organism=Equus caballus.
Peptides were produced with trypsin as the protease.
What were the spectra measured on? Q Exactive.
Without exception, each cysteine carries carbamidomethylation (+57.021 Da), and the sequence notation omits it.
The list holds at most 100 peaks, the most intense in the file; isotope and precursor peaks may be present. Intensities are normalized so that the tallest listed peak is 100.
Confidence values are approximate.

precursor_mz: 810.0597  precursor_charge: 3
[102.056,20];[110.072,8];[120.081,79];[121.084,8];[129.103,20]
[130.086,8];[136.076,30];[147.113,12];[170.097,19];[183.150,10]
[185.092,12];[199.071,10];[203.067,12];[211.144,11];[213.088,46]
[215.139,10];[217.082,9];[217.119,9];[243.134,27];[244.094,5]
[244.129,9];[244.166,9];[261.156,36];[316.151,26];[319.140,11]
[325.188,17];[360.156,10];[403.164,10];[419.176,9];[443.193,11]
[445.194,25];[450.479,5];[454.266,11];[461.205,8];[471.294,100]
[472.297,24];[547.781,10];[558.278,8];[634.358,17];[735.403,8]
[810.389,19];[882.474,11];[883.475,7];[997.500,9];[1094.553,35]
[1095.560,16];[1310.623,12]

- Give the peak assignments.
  {"147.113": "y1", "261.156": "y2", "471.294": "y4", "634.358": "y5", "735.403": "y6", "882.474": "y7", "997.500": "y8", "1094.553": "y9", "547.781": "y9 2+", "1310.623": "y11", "203.067": "b2", "316.151": "b3", "445.194": "b4", "558.278": "b5", "129.103": "y1-H2O", "130.086": "y1-NH3", "244.129": "y2-NH3", "454.266": "y4-NH3", "183.150": "internal PL-CO", "185.092": "internal PD-CO", "199.071": "internal SE-H2O", "211.144": "internal PL", "213.088": "internal PD", "215.139": "internal IE-CO", "217.082": "internal SE", "243.134": "internal IE", "244.094": "internal EN", "319.140": "internal NGF", "325.188": "internal PLN", "360.156": "internal PDF", "461.205": "internal PDFT", "102.056": "immonium E", "120.081": "immonium F", "136.076": "immonium Y", "121.084": "immonium F 13C", "472.297": "y4 13C", "883.475": "y7 13C", "1095.560": "y9 13C"}

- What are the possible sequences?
  SDIEIENGFISEPDFTYPLNK, probability 0.99

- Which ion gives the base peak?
  The peak at m/z 471.294 comes from y4, that is, the last 4 residues (PLNK), charge 1+.

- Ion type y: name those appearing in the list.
  y1, y2, y4, y5, y6, y7, y8, y9 and y11.

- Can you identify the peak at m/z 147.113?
  m/z 147.113 is y1: the last residue (K), charge 1+.